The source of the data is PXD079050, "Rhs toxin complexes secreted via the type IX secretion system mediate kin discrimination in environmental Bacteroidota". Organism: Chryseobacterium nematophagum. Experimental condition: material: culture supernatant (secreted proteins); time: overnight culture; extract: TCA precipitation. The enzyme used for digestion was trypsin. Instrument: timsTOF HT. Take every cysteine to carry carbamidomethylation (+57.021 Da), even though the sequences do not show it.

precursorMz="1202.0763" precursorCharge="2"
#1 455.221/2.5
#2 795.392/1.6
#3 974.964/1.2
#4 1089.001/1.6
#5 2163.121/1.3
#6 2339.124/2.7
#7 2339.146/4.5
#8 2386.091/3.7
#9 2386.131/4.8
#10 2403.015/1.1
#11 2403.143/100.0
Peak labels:
  2403.14 precursor
  795.39 b(7)
Putative IDs: {"NINNPEIDTYM[Oxidation]SSYIDELKK": "possible"}
Neutral mass: 2402.138 Da